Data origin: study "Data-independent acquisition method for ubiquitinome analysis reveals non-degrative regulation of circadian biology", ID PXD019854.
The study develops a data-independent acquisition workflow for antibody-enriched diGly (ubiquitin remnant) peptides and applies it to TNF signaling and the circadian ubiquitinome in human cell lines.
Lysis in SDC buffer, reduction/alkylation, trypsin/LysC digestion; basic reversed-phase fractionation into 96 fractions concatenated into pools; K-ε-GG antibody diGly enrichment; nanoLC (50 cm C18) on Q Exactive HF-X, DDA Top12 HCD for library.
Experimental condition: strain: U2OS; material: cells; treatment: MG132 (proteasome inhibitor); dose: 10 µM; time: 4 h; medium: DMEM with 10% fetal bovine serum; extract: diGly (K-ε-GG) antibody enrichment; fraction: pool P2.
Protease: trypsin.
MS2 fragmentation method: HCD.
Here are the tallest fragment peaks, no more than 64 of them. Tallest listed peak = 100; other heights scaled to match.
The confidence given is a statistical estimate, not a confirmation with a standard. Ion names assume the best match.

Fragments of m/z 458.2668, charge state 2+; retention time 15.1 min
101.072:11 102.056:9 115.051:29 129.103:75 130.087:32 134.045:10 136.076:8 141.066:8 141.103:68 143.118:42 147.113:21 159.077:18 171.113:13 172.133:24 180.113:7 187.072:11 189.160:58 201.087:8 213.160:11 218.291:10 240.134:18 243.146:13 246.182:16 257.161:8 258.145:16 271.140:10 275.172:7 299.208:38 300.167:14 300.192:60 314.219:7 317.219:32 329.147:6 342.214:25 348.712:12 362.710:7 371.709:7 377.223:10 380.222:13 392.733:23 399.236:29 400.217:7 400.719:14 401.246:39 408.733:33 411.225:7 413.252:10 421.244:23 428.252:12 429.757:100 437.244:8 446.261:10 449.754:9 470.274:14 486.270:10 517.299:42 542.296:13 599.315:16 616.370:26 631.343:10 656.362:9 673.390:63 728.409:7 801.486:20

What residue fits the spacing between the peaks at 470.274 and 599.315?
Observed 129.041, residue mass 129.043, matched to glutamate (E).

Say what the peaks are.
y1 +K 147.11, y2 +V 246.18, y3 +A 317.22, y4 +E 446.26, y6 +LK(+114.04) 801.49, y6^2 401.25, b3 +NLK(+114.04) 470.27, b4 +E 599.32, y1-H2O 129.10, y1-NH3 130.09, y3-H2O 299.21, y3-NH3 300.19, y4-H2O 428.25, y6-NH3^2 392.73, precursor-NH3^2 449.75, K(+114.04)EAV internal 542.30, imm(E) 102.06

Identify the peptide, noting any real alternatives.
NLK(+114.04)EAVK [very strong]

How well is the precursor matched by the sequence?
The computed m/z is 458.2665; the error is therefore +0.6 ppm.

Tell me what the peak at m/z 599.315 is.
For m/z 599.315, the assignment is b4: the first 4 residues (NLKE), charge 1+.